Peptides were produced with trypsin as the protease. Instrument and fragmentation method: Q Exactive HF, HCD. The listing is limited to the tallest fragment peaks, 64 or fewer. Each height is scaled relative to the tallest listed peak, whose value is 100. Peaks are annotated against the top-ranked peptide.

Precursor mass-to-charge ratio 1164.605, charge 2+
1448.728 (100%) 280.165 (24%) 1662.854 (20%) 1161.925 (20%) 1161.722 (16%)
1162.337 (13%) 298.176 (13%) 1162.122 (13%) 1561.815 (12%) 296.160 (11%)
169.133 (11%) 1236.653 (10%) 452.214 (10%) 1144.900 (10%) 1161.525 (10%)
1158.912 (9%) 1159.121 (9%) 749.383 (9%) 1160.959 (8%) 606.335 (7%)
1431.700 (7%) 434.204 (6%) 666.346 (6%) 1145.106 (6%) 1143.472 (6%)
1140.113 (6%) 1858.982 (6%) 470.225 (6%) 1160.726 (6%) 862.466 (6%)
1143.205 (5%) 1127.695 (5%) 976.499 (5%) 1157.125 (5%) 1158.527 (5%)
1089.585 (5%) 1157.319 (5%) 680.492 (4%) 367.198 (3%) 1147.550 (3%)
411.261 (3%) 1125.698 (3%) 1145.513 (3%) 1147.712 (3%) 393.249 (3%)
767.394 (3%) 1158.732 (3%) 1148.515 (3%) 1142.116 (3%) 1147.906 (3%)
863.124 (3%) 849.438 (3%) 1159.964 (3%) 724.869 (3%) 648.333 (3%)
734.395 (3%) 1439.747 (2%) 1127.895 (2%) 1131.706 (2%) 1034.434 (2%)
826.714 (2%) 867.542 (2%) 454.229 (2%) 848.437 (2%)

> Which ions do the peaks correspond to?
mz,ion
606.335,y5
734.395,y6
848.437,y7
976.499,y8
1089.585,y9
1236.653,y10
1448.728,y12
724.869,y12++
1561.815,y13
1662.854,y14
1858.982,y16
296.160,b3
470.225,b5
666.346,b7
767.394,b8
1431.700,y12-NH3
452.214,b5-H2O
648.333,b7-H2O
749.383,b8-H2O
862.466,b9-H2O
280.165,internal PVT-H2O
298.176,internal PVT
411.261,internal PVTL

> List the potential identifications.
[Gln->pyro-Glu]-QIASSPVTLPDFLQNQGFNLR
Chance of being right: 99%

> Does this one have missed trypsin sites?
Zero.

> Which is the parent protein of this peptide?
Ycf40 protein (ycf40, P72573), residues 15 to 35.